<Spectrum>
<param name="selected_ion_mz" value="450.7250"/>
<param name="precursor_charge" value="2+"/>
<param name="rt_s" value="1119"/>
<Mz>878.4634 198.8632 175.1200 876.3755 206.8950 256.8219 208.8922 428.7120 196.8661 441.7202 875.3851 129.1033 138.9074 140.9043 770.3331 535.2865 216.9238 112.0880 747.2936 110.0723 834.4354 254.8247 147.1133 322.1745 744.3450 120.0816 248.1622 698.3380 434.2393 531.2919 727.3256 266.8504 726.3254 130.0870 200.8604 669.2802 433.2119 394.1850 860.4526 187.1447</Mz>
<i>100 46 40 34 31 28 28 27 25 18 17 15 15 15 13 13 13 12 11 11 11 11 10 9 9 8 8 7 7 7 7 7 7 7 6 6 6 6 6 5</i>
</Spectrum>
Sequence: ITETASTR and a sodium ion in place of a proton (+21.982 Da), position not fixed by the fragments
Estimated confidence: 90%
From protein: homoisocitrate dehydrogenase (LYS12, Q5A9D9); Residues: 169-176; Species: Candida albicans
Labelled peaks: 112.0880 is immonium R-NH3, 175.1200 is y1, 187.1447 is a2, 394.1850 is y7++, 434.2393 is y4, 441.7202 is prec-H2O++, 535.2865 is y5, 669.2802 is y6-NH3, 698.3380 is a7, 726.3254 is b7, 770.3331 is y7-NH3

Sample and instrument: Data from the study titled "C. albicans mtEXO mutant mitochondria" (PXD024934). organism=Candida albicans. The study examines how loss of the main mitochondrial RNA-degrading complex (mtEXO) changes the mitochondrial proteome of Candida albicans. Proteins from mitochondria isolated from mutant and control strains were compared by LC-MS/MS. Sample details: material: isolated mitochondria; extract: FASP trypsin digest. Protease for the digest: trypsin. Peptides were fragmented with HCD and the spectra were recorded on LTQ Orbitrap Elite.